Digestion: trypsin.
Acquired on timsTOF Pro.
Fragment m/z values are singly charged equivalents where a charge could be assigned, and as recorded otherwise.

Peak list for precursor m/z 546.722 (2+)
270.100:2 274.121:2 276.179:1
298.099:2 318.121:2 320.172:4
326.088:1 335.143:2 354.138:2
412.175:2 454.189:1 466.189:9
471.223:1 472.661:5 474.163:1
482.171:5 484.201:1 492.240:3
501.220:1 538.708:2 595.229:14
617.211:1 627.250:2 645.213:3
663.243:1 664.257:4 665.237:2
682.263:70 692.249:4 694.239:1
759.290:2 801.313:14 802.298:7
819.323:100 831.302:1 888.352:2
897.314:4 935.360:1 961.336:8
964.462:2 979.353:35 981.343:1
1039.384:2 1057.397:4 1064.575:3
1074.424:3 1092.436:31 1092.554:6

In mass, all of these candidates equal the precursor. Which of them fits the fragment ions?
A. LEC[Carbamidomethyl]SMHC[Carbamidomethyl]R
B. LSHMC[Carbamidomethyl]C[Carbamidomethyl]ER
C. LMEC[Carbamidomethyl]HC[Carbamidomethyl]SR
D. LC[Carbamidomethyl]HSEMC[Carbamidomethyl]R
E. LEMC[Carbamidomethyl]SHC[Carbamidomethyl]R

Chosen: D (LC[Carbamidomethyl]HSEMC[Carbamidomethyl]R).

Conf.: 99%
Interpreted peaks: 466.19 is y3; 595.23 is y4; 682.26 is y5; 819.32 is y6; 979.35 is y7; 274.12 is b2; 627.25 is b5; 318.12 is y2-NH3; 664.26 is y5-H2O; 665.24 is y5-NH3; 801.31 is y6-H2O; 802.30 is y6-NH3; 961.34 is y7-H2O; 1092.44 is precursor; 354.14 is int. HSE